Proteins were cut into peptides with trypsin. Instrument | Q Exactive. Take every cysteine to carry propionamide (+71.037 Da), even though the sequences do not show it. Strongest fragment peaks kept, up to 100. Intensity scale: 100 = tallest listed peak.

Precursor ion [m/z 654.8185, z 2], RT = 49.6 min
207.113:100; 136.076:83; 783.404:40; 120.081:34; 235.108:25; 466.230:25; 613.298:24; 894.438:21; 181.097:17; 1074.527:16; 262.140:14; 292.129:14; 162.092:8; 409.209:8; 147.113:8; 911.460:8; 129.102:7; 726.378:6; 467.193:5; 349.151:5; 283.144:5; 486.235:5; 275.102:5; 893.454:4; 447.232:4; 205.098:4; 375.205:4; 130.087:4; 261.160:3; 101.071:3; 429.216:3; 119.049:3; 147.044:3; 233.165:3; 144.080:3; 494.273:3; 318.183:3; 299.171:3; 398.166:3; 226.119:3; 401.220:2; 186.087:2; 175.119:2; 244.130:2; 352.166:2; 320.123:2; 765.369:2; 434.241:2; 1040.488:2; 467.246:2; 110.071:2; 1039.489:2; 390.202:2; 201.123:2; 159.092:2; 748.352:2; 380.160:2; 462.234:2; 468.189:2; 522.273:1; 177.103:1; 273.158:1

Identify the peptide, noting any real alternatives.
SFYQGLFGFDK (very strong, 99%)

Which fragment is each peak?
y1	147.11
y2	262.14
y3	409.21
y4	466.23
y5	613.30
y6	726.38
y7	783.40
y8	911.46
y9	1074.53
b2	235.11
y1-H2O	129.10
y1-NH3	130.09
y2-H2O	244.13
y8-H2O	893.45
y8-NH3	894.44
y8-H2O(2+)	447.23
b3-H2O	380.16
a2	207.11
internal FG-CO	177.10
internal QG	186.09
internal FG	205.10
internal LF-CO	233.17
internal LF	261.16
internal YQ	292.13
internal QGL	299.17
internal GLF	318.18
internal GFD	320.12
internal YQG	349.15
internal FGF	352.17
internal GLFG	375.21
internal YQGL	462.23
internal FGFD	467.19
immonium Q	101.07
immonium F	120.08
immonium Y	136.08

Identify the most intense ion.
The signal at m/z 207.113 is annotated a2: the first 2 residues (SF), charge 1+, minus CO.

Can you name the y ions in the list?
y1, y2, y3, y4, y5, y6, y7, y8 and y9.

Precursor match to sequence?
The deviation from the calculated m/z of 654.8166 is +2.9 ppm.

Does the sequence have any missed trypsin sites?
Missed cleavages: none.